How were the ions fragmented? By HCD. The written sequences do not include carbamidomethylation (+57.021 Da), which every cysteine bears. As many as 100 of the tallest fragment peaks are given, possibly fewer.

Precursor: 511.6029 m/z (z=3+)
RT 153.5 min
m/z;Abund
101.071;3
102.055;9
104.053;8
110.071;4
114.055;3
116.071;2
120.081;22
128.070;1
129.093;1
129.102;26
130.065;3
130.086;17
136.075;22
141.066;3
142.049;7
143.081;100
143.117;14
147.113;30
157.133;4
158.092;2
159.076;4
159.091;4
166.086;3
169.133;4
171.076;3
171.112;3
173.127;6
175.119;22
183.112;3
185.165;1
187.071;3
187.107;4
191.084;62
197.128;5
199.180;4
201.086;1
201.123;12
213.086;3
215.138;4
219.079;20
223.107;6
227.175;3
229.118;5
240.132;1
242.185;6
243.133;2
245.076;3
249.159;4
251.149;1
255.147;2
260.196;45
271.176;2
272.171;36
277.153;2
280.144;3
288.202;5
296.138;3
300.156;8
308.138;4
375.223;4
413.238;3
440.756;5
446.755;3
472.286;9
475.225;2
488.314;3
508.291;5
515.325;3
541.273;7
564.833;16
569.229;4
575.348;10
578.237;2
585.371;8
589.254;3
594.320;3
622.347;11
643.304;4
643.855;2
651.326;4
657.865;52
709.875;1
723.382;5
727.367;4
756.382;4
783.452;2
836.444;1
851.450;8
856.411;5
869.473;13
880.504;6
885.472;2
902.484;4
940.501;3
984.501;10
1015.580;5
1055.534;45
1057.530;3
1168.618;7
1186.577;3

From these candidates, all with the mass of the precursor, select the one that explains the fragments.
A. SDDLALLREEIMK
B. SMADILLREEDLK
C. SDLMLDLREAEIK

Final answer: B, SMADILLREEDLK.

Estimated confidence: 99%
Annotated peaks: 147.11 y1; 260.20 y2; 375.22 y3; 902.48 y7; 1015.58 y8; 508.29 y8^2; 564.83 y9^2; 622.35 y10^2; 657.87 y11^2; 723.38 y12^2; 219.08 b2; 129.10 y1-H2O; 130.09 y1-NH3; 242.19 y2-H2O; 885.47 y7-NH3; 191.08 a2; 300.16 internal ADI; 413.24 internal ADIL; 102.06 E immonium; 104.05 M immonium